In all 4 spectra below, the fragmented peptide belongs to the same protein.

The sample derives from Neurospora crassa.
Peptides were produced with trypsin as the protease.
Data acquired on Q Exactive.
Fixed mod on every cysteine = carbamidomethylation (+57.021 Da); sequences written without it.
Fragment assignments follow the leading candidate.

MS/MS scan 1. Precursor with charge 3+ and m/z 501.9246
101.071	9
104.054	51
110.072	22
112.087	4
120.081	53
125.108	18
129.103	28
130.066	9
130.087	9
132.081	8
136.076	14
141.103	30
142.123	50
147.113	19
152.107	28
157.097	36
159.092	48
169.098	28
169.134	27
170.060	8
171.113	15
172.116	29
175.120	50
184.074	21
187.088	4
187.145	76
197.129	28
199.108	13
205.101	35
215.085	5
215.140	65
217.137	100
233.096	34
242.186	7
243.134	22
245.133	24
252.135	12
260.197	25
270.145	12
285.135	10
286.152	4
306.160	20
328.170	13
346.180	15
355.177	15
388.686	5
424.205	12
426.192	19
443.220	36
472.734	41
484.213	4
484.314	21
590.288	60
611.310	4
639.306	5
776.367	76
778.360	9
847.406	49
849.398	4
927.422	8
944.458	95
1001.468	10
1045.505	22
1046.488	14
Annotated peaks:
- 104.05: imm(M)
- 110.07: imm(H)
- 112.09: imm(R-17)
- 120.08: imm(F)
- 141.10: int PA-28
- 159.09: imm(W)
- 169.10: int PA
- 171.11: int TP-28
- 175.12: y1
- 187.15: a2
- 197.13: b2-18
- 199.11: int TP
- 205.10: int TM-28
- 215.09: int TM-18
- 215.14: b2
- 217.14: int MI-28
- 233.10: int TM
- 245.13: int MI
- 252.14: int TPA-18
- 270.15: int TPA
- 285.14: int FH
- 306.16: y2
- 328.17: b3-18
- 346.18: b3
- 355.18: int PAW
- 388.69: y5^2
- 424.21: y6^2
- 426.19: y3-17
- 443.22: y3
- 472.73: y7^2
- 590.29: y4
- 639.31: int PAWFH
- 776.37: y5
- 847.41: y6
- 944.46: y7
- 1045.51: y8
Best candidate: LTMITPAWFHMR
Reliability: 99%

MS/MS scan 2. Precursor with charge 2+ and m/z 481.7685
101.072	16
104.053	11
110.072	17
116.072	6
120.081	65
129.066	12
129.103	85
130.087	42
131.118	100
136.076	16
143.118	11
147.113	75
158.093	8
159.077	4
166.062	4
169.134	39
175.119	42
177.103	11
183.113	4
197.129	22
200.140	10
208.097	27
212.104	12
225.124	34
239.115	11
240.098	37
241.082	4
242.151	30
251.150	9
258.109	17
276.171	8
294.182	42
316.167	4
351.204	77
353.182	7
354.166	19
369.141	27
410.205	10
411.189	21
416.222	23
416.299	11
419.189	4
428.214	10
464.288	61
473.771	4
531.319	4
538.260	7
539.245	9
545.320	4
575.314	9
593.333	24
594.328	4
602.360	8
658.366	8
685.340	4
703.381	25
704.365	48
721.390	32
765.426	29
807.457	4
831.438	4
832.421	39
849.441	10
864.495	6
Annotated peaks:
- 101.07: imm(Q)
- 120.08: imm(F)
- 129.10: y1-18
- 130.09: y1-17
- 147.11: y1
- 225.12: b2-17
- 240.10: int QE-18
- 242.15: b2
- 258.11: int QE
- 276.17: y2-18
- 294.18: y2
- 351.20: y3
- 353.18: b3-17
- 416.22: y7-18^2
- 428.21: int QELG
- 464.29: y4
- 593.33: y5
- 594.33: b5-18
- 703.38: y6-18
- 704.37: y6-17
- 721.39: y6
- 831.44: y7-18
- 832.42: y7-17
- 849.44: y7
Best candidate: LQQELGFK
Reliability: 99%

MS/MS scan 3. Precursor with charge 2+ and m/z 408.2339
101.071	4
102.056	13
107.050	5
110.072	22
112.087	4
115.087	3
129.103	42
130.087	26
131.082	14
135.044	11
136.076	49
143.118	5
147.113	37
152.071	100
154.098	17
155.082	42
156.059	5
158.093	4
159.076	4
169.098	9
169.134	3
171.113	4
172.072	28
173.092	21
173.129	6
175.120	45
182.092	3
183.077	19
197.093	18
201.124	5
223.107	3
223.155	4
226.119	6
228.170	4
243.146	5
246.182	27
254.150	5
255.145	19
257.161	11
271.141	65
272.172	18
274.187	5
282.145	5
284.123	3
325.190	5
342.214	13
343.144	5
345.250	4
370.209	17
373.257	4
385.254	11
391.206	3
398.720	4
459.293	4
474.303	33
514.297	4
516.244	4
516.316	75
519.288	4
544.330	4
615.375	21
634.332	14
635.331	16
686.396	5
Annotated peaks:
- 102.06: a1
- 129.10: y1-18
- 130.09: y1-17
- 147.11: y1
- 173.09: a2
- 183.08: b2-18
- 228.17: y2-18
- 246.18: y2
- 271.14: int VGN
- 282.15: b3-18
- 345.25: y3
- 370.21: int VGNV
- 459.29: y4
- 516.32: y5
Best candidate: EAVGNVVK
Reliability: 99%

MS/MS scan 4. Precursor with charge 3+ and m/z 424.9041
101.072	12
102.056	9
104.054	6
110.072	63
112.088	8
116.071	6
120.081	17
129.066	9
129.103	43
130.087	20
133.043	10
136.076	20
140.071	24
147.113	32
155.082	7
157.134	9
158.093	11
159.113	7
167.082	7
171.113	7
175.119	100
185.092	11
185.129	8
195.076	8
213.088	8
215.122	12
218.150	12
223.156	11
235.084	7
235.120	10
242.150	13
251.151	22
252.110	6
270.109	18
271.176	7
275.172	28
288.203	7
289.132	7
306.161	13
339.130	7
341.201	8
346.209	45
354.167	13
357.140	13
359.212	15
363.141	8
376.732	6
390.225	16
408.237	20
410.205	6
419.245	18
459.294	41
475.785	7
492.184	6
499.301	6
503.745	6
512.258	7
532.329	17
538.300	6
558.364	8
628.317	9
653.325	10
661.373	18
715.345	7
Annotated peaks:
- 104.05: imm(M)
- 129.10: y1-18
- 130.09: y1-17
- 147.11: y1
- 218.15: y2
- 242.15: int IAG
- 270.11: int PGD
- 275.17: y3
- 341.20: b3-18
- 346.21: y4
- 357.14: int PGDS
- 359.21: b3
- 459.29: y5
- 558.36: y6
- 628.32: b6
- 715.35: b7
Best candidate: KVMPGDSVIAGAK
Reliability: 99%

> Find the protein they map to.
5-methyltetrahydropteroyltriglutamate-homocysteine methyltransferase (NCU08434, Q1K8P1).

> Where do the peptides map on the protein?
EAVGNVVK (43-50), LQQELGFK (51-58), KVMPGDSVIAGAK (108-120), LTMITPAWFHMR (152-163).

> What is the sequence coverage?
41/401 residues (10%).